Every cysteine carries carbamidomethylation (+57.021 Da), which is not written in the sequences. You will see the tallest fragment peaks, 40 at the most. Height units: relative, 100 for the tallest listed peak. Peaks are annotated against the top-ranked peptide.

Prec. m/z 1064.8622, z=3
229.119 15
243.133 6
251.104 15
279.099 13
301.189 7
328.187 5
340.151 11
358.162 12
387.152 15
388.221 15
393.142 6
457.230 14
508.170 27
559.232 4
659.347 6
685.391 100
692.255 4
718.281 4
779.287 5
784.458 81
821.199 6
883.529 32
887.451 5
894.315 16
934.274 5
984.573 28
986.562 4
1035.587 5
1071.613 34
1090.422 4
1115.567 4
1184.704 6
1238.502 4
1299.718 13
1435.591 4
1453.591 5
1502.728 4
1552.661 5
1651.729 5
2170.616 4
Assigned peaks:
- y3, 301.189
- y4, 388.221
- y7, 685.391
- y8, 784.458
- y9, 883.529
- y10, 984.573
- y11, 1071.613
- y12, 1184.704
- y13, 1299.718
- b2, 279.099
- b3, 393.142
- b4, 508.170
- b6, 692.255
- b7, 779.287
- b8, 894.315
- b13, 1453.591
- b14, 1552.661
- b15, 1651.729
- a2, 251.104
- int(EV), 229.119
- int(EL), 243.133
- int(EVV), 328.187
- int(ELD-H2O), 340.151
- int(ELD), 358.162
- int(DPSS), 387.152
- int(EVVE), 457.230
- int(PVFSEV), 659.347
Candidate sequences: {"DYNDPSSDPVFSEVVELDLSTVVPSLSGPK": 0.99}
Theoretical neutral mass: 3191.5398 Da
Error: +7.8 ppm
Share of listed intensity explained: 90%
Cleavages seen: 18 of 29
Protein match: Cytoplasmic aconitate hydratase (NEMVEDRAFT_v1g93721, A7RU37)
Position in protein: 318-347
Observed mass: 3191.565 Da

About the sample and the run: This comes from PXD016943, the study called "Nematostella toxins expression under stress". Sample from Nematostella vectensis. Sample details: material: whole polyps (3 females pooled); strain: North Carolina population; treatment: control (20 °C, normal conditions). Proteins were proteolysed with trypsin. The fragmentation method was HCD, and the measurements were made on Q Exactive.